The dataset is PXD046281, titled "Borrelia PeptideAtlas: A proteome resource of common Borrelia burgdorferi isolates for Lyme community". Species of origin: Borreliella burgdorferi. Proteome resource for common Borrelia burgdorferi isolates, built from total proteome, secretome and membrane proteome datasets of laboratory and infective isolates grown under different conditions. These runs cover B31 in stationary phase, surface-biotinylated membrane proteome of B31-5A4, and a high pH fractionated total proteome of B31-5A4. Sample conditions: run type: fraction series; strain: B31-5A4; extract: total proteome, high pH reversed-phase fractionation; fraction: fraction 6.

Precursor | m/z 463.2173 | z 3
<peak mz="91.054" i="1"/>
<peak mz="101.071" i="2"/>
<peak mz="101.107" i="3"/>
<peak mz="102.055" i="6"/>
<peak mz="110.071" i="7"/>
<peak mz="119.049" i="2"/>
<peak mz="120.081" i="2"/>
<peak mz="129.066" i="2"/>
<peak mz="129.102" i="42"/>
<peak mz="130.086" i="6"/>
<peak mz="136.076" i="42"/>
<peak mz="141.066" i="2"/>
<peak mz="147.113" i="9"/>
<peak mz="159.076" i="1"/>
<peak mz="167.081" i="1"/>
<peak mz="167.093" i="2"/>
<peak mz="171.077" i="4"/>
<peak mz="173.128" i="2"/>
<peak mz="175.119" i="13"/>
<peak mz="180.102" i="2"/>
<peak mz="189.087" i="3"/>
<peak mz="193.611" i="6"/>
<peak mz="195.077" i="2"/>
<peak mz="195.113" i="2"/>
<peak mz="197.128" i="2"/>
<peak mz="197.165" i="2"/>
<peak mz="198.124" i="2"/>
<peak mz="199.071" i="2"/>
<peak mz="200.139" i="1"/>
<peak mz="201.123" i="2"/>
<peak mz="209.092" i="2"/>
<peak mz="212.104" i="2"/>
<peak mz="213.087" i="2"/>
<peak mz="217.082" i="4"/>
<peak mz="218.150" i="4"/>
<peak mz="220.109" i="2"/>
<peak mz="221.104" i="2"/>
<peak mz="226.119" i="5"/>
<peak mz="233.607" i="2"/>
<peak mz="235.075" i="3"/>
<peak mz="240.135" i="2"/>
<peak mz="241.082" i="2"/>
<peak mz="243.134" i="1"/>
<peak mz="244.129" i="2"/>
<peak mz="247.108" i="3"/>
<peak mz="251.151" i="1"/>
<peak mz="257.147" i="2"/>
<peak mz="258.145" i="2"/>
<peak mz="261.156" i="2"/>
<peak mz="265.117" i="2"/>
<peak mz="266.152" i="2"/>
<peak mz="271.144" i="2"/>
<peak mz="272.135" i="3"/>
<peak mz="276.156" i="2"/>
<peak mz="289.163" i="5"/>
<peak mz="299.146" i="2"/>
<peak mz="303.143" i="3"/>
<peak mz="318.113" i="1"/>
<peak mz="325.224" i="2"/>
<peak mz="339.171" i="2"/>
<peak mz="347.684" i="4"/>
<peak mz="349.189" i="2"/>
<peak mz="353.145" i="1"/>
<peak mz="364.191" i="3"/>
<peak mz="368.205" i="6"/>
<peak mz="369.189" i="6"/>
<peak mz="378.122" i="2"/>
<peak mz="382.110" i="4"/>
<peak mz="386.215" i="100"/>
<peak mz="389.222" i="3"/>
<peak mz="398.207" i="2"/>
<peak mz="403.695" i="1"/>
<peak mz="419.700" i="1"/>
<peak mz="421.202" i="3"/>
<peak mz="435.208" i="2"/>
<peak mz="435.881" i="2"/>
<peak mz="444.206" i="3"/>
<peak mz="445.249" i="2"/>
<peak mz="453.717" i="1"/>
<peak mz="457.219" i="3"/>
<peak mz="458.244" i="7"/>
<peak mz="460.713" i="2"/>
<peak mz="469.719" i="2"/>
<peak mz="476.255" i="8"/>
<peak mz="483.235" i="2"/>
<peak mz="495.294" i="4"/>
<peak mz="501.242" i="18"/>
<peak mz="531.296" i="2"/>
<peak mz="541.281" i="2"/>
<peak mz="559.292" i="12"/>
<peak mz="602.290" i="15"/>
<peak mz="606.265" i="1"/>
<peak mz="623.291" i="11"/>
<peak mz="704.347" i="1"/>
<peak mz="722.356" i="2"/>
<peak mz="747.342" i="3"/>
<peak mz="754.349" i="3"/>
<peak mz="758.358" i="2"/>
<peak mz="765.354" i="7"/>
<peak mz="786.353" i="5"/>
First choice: KIM[Oxidation]SM[Oxidation]YTDPNR (99%)
Formula: C57H94N16O20S2 | Mass error: +2.1 ppm | Backbone bonds with an ion: 8 of 10 | Residues whose order the peaks leave open: K1-M3
Peak assignments: y3 (386.215) | Y immonium (136.076) | y4 (501.242) | y5 (602.290) | y1 (175.119) | b5-CH4SO (559.292) | b5 (623.291) | b4 (476.255) | y6 (765.354) | b4-H2O (458.244) | y3 2+ (193.611) | y3-NH3 (369.189) | y3-H2O (368.205) | y2 (289.163) | b6 (786.353) | int. TD (217.082) | int. M[Oxidation]SM[Oxidation] (382.110) | b3 (389.222) | int. YT-H2O (247.108) | y6-H2O (747.342) | b5-H2O 2+ (303.143) | b7 2+ (444.206) | y2-NH3 (272.135) | int. M[Oxidation]S (235.075) | int. TD-CO (189.087) | a1 (101.107) | int. PN (212.104) | a6 (758.358) | b6-CH4SO (722.356) | int. DP (213.087) | b3 2+ (195.113) | b3-CH4SO (325.224) | int. TD-H2O (199.071) | y4-H2O (483.235) | int. YT (265.117) | b5-NH3 (606.265)